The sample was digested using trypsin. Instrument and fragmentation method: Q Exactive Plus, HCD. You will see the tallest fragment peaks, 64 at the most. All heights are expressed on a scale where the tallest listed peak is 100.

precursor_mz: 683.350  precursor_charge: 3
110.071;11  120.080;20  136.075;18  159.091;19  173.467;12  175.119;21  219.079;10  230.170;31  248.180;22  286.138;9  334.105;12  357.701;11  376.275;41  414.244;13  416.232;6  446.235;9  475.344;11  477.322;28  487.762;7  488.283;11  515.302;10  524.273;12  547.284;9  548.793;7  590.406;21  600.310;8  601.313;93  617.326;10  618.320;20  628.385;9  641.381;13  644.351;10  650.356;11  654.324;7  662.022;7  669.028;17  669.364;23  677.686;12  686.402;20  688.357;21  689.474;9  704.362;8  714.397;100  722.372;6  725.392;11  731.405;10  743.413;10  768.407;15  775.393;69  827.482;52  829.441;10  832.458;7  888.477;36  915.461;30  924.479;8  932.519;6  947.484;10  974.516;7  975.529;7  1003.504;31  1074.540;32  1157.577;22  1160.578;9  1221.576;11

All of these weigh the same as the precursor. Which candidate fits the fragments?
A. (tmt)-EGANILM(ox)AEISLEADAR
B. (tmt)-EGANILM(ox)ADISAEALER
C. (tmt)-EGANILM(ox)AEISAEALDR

Answer B: (tmt)-EGANILM(ox)ADISAEALER.

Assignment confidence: 0.90
Ions assigned: 175.119 y1, 219.079 int(M(ox)A), 230.170 intact tag, 334.105 int(M(ox)AD), 416.232 b2, 488.283 y4, 601.313 b4, 617.326 y5, 662.022 parent-CH4SO 3+, 686.402 a5, 688.357 y6, 714.397 b5, 775.393 y7, 827.482 b6, 888.477 y8, 974.516 b7, 1003.504 y9, 1074.540 y10, 1157.577 y11-CH4SO, 1160.578 b9, 1221.576 y11